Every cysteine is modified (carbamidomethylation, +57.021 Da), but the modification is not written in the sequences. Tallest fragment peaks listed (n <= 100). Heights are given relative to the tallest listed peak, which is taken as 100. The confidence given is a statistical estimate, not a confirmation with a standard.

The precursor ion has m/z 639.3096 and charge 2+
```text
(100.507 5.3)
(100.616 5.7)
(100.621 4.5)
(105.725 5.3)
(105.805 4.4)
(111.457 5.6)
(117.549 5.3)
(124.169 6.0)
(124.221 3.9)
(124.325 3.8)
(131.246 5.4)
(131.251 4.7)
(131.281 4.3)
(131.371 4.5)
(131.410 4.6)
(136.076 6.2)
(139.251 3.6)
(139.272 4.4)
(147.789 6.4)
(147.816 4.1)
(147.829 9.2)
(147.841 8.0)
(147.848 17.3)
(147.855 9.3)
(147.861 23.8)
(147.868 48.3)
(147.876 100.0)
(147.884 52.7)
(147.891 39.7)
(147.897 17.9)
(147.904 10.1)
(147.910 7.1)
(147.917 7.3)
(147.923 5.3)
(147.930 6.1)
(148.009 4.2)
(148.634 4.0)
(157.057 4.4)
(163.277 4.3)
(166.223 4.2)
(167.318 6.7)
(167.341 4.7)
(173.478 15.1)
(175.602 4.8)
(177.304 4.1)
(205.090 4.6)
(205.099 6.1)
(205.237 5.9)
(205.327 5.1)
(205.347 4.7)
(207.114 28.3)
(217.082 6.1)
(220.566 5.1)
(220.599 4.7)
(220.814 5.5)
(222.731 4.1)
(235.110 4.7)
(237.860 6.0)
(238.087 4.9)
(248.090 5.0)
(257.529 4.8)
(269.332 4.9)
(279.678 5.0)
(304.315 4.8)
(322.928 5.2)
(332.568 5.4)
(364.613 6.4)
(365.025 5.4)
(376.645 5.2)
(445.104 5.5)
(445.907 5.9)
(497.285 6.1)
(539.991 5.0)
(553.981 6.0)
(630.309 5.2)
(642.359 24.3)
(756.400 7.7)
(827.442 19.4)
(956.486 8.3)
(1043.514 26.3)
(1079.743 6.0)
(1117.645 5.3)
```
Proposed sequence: AYSEANPGDVVR
Confidence in the match: 0.90
Mods: none
Molecular formula: C54H84N16O20
Theoretical neutral mass: 1276.6048 Da
Cleavages seen: 5 of 11
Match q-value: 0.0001
Species: Nitratidesulfovibrio vulgaris
Observed mass: 1276.605 Da
Peak assignments:
136.076  immonium Y
207.114  a2
235.110  b2
630.309  parent-H2O 2+
642.359  y6
756.400  y7
827.442  y8
956.486  y9
1043.514  y10

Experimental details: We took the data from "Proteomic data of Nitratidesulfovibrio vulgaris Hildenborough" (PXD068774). Sample species: Nitratidesulfovibrio vulgaris str. Hildenborough. Experimental condition: strain: Hildenborough DSM 644; material: whole cell pellet; treatment: no sulfamethoxazole; dose: 0 µM; medium: hydrogen, acetate, sulfate; time: day 31, late stationary phase; extract: tryptic digest of crude extract. Proteins were cut into peptides with trypsin. Fragmentation by HCD; spectra measured on Orbitrap Fusion.